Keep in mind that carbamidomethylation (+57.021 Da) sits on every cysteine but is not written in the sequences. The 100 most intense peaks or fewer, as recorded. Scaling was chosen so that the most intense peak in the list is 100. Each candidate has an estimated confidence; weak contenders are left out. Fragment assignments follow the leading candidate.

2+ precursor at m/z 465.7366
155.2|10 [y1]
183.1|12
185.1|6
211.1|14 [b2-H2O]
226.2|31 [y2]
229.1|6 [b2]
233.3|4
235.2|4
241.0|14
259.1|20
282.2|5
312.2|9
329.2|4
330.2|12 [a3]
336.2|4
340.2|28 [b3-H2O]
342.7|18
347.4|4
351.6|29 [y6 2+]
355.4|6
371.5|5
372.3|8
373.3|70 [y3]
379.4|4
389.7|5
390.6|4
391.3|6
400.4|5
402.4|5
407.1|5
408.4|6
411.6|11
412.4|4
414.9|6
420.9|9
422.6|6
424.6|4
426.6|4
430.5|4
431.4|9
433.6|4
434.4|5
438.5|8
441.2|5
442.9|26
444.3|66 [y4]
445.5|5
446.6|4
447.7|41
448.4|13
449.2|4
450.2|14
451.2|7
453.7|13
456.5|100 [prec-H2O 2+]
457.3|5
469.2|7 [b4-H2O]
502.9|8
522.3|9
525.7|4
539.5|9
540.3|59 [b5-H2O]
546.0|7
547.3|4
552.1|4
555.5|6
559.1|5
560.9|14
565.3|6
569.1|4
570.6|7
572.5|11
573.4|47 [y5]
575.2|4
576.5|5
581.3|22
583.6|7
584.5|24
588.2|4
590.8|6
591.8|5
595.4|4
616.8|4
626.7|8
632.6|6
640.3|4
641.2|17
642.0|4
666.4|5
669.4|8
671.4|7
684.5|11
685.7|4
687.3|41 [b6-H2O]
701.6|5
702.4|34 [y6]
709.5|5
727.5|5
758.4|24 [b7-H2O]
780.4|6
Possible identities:
  EVEEAFAK(+8)	near certain, 99%
PTMs: a heavy SILAC label on K8
Formula: C35[13C]6H63N7[15N]2O15
Intensity explained: 47%
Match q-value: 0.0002
Protein: Adenylosuccinate lyase (purB, Q99SX9)
Species: Staphylococcus aureus
Measured neutral mass: 929.459 Da
Residues the ladder does not order: E1-V2

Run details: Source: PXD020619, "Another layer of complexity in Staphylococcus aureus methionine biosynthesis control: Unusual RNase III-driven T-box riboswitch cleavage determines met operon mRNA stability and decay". Sample: Staphylococcus aureus subsp. aureus str. Newman. Digestion enzyme: trypsin. The peptide ions were fragmented by CID. The fragment scans are low resolution (about ±0.5 m/z).